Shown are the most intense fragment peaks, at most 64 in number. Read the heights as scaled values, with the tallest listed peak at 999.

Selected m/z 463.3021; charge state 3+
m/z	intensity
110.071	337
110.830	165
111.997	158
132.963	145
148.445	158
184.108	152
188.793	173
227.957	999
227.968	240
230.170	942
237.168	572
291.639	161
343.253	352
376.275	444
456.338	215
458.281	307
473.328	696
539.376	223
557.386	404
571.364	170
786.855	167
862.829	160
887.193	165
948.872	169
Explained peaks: y1 = 376.275; y2 = 473.328; y2²⁺ = 237.168; b1 = 343.253; b2 = 456.338; b3 = 557.386; b3-H2O = 539.376; intact tag = 230.170
Match: [TMT6plex]-IITISGTPK[TMT6plex]
Est. probability: 0.99
Not ruled out: none close
Mods: a TMT 6/10/11-plex tag on the N-terminus and a TMT 6/10/11-plex tag on K9 | Calculated mass: 1386.8852 Da | Intensity explained: 50% | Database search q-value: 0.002 | Precursor neutral mass: 1386.884 Da

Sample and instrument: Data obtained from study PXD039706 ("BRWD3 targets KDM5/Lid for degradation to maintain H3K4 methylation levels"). Species of origin: Drosophila melanogaster. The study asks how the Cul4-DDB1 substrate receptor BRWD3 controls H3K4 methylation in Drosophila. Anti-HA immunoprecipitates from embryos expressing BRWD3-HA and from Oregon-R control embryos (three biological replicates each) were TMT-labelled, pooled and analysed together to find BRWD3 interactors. Sample details: material: embryos; time: 18-24 h after egg laying; extract: anti-HA immunoprecipitation; mixed conditions: BRWD3-HA IP and Oregon-R control IP, 3 replicates each. Enzyme used for proteolysis: trypsin. Acquisition: HCD on Orbitrap Fusion.